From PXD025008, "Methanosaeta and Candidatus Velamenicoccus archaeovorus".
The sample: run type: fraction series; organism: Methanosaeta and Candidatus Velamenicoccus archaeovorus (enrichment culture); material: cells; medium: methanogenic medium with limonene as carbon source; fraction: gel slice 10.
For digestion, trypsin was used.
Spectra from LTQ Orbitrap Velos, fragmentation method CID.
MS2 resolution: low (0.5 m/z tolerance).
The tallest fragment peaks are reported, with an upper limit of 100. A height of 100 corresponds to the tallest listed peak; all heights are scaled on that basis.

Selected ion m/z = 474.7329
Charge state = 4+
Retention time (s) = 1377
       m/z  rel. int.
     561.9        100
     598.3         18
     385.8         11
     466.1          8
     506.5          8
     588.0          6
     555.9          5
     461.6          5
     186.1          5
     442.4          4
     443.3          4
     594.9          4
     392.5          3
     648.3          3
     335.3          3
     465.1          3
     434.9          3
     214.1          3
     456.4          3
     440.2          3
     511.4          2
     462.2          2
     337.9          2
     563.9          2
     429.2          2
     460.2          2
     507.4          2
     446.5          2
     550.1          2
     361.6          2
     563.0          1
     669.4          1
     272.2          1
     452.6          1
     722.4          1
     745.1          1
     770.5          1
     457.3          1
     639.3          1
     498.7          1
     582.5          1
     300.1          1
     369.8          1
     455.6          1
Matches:
* NVGHQGEYAGITSAAHAGR, 0.99
Calculated monoisotopic mass: 1894.9034 Da | Share of listed intensity explained: 60% | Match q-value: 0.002 | Peptide ends: one end was not made by the enzyme
Fragment matches:
y4	440.2
y5 +A	511.4
y7++ +SA	335.3
y8++ +T	385.8
y9++ +I	442.4
y11++ +AG	506.5
y12++ +Y	588.0
y17+++	561.9
a2	186.1